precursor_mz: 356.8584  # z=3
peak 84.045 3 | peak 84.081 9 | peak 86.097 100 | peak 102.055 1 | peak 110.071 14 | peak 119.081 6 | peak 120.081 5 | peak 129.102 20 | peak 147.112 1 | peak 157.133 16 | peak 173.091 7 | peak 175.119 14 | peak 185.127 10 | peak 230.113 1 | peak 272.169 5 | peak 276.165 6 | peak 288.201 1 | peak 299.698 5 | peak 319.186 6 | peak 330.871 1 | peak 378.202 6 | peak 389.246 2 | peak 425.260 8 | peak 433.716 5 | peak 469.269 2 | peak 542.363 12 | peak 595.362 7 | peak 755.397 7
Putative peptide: LAEC[+57.0215]GIHLR
Estimated confidence: 99%
Modifications: carbamidomethylation on C4
Calculated mass: 1067.5546 Da
Mass error: -1.1 ppm
Share of listed intensity explained: 68%
Cleavages seen: 6 of 8
Taxon: Pseudomonas putida
Measured neutral mass: 1067.553 Da
Annotated peaks:
  175.119 y(1)
  288.201 y(2)
  425.260 y(3)
  595.362 y(5)
  755.397 y(6)
  378.202 y(6) 2+
  185.127 b(2)
  433.716 y(7)-H2O 2+
  157.133 a(2)
  84.045 imm E-H2O
  86.097 imm L/I
  102.055 imm E
  110.071 imm H

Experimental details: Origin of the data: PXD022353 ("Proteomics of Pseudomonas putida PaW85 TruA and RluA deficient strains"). Derived from Pseudomonas putida KT2440. Sample conditions: strain: PaW85 (KT2440 isogenic); material: whole cells; genotype: truA deletion; medium: M9 glucose + casamino acids; time: mid-log phase. Digestion of the proteins employed trypsin. Spectrometer: LTQ Orbitrap XL.